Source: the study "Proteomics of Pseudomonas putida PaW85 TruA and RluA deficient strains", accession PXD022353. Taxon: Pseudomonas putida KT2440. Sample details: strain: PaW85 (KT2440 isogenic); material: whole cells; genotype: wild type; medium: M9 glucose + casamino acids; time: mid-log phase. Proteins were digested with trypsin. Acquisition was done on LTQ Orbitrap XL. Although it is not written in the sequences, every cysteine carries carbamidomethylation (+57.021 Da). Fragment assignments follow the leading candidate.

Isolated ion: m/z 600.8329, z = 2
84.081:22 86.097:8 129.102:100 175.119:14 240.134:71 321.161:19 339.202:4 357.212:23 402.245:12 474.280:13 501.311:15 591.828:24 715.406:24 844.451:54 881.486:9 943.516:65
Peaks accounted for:
ion	m/z
immonium K-NH3	84.081
immonium L/I	86.097
y1	175.119
b2-H2O	240.134
b3-H2O	339.202
b3	357.212
y3	402.245
y4	501.311
prec-H2O++	591.828
y6	715.406
y7	844.451
y8	943.516
Peptide candidates:
1. EKVEDVVLNR (prob. 0.99)
PTMs: none | Calculated monoisotopic mass: 1199.6510 Da | Error: +0.2 ppm | Intensity explained: 70% | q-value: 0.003 | Species: Pseudomonas putida | Residues whose order the peaks leave open: E1-K2, D5-V6, L8-N9